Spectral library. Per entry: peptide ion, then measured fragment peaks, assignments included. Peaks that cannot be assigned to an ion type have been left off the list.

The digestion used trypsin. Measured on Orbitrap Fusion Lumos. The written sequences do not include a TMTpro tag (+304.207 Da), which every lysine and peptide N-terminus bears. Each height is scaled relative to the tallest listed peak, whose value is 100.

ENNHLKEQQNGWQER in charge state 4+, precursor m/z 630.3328
110.071=55 <Imm-H>;175.119=31 <y1+>;
305.214=20 <cleaved tag>;391.693=13 <b4-NH3++>;
400.205=65 <b4++>;448.935=23 <b6+++>;
456.746=17 <b5++>;491.947=31 <b7+++>;
534.634=18 <b8+++>;548.301=18 <b2+>;
577.322=8 <b9+++>;626.075=23 <p-NH3++++>;
626.324=41 <p-NH3++++ iso1>;662.343=100 <b3+>;
782.384=16 <b4-NH3+>;789.357=31 <y6+>;
795.404=20 <y10-NH3++>;799.403=19 <b4+>;
803.917=45 <y10++>;860.456=29 <y11++>;
900.396=8 <y7-NH3+>;917.417=30 <y7+>;
1045.475=20 <y8+>;1174.524=22 <y9+>
Confidence: secure

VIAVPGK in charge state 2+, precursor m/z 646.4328
305.214=12 <cleaved tag>;376.287=16 <a1+>;
404.282=44 <b1+>;451.319=13 <y1+>;
489.370=2 <a2+>;508.342=4 <y2+>;
517.366=25 <b2+>;560.409=3 <a3+>;
587.387=1 <y3-H2O+>;588.403=49 <b3+>;
605.393=100 <y3+>;659.476=7 <a4+>;
687.472=47 <b4+>;704.461=11 <y4+>;
775.497=8 <y5+>;888.581=10 <y6+>
Confidence: secure